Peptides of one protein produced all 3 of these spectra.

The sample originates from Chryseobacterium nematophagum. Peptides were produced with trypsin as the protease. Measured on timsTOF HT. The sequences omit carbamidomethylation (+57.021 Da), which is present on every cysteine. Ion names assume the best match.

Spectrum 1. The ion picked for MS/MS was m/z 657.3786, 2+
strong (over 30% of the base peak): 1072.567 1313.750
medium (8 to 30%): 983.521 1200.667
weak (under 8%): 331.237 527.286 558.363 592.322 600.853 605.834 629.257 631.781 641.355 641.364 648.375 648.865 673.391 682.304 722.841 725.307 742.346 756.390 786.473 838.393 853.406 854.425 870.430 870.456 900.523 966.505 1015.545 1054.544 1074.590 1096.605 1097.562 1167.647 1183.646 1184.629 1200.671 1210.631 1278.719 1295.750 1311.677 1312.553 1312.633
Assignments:
331.237: y3 +LAK
558.363: y5 +NI
673.391: y6 +D
786.473: y7 +I
900.523: y8 +N
1015.545: y9 +D
1072.567: y10 +G
1200.667: y11 +K
641.364: b6
756.390: b7 +D
870.430: b8 +N
983.521: b9 +I
1096.605: b10 +L
1167.647: b11 +A
1054.544: y10-H2O
1183.646: y11-NH3
592.322: y11-NH3^2+
853.406: b8-NH3
966.505: b9-NH3
648.375: parent-H2O^2+
648.865: parent-NH3^2+
1313.750: parent
Top candidate: IKGDNIDNILAK - 99%

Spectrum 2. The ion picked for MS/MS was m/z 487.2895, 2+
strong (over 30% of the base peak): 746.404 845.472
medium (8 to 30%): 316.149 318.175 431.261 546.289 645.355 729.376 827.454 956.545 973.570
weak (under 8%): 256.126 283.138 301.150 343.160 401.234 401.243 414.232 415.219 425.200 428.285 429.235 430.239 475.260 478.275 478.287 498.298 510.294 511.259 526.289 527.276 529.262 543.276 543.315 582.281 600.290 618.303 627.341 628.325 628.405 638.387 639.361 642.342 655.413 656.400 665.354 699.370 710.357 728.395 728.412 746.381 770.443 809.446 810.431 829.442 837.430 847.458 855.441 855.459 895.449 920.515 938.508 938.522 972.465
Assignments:
318.175: y3 +NGK
431.261: y4 +I
546.289: y5 +D
645.355: y6 +V
746.404: y7 +T
845.472: y8 +V
428.285: b4
543.315: b5 +D
656.400: b6 +I
770.443: b7 +N
827.454: b8 +G
414.232: b8^2+
301.150: y3-NH3
529.262: y5-NH3
627.341: y6-H2O
628.325: y6-NH3
728.395: y7-H2O
729.376: y7-NH3
526.289: b5-NH3
638.387: b6-H2O
639.361: b6-NH3
809.446: b8-H2O
810.431: b8-NH3
628.405: a6
478.287: parent-H2O^2+
973.570: parent
316.149: TVD internal
343.160: DIN internal
415.219: VTVD internal
429.235: TVDI internal
Top candidate: KVTVDINGK - 99%

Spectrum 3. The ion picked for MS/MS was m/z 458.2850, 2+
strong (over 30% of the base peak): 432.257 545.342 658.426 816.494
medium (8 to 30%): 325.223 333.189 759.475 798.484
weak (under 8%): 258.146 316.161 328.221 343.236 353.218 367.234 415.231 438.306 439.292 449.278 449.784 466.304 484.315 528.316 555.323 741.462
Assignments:
333.189: y3 +GTR
432.257: y4 +V
545.342: y5 +I
658.426: y6 +I
759.475: y7 +T
816.494: y8 +G
258.146: b3 +VGT
484.315: b5 +II
316.161: y3-NH3
415.231: y4-NH3
528.316: y5-NH3
798.484: y8-H2O
353.218: b4-H2O
466.304: b5-H2O
449.278: parent-H2O^2+
328.221: TII internal
Top candidate: VGTIIVGTR - 99%

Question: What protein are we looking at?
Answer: DUF4403 family protein (D1632_02545, A0A3M7LI18).

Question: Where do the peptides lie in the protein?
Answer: VGTIIVGTR (100-108), IKGDNIDNILAK (109-120), KVTVDINGK (399-407).

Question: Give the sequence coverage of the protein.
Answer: Together they cover 30 out of 443 residues (7%).